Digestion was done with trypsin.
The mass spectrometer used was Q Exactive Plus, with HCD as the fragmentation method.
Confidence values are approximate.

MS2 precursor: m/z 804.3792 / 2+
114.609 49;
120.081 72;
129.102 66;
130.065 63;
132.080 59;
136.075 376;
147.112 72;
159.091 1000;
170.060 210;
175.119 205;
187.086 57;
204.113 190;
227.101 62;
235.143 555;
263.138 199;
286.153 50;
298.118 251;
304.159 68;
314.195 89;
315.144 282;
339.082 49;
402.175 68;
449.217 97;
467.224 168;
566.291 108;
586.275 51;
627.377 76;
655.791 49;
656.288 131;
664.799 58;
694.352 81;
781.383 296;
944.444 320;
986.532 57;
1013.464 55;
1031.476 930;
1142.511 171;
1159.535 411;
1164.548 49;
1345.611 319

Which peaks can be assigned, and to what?
175.119 (y1) | 304.159 (y2) | 467.224 (y3) | 566.291 (y4) | 694.352 (y5) | 781.383 (y6) | 944.444 (y7) | 1031.476 (y8) | 1159.535 (y9) | 1345.611 (y10) | 263.138 (b2) | 449.217 (b3) | 286.153 (y2-H2O) | 1013.464 (y8-H2O) | 1142.511 (y9-NH3) | 664.799 (y10-NH3++) | 235.143 (a2) | 315.144 (int. WQ) | 402.175 (int. WQS) | 136.075 (immonium Y) | 159.091 (immonium W)

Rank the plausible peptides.
YVWQSYSQVYER
Probability: 99%

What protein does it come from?
AMP-dependent synthetase/ligase domain-containing protein (Mp_1g26180, A0AAF6AUF4), residues 142 to 153.

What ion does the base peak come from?
It is immonium W at m/z 159.091: the immonium ion of tryptophan.

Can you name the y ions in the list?
y1, y2, y3, y4, y5, y6, y7, y8, y9 and y10.

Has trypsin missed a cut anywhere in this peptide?
It has none.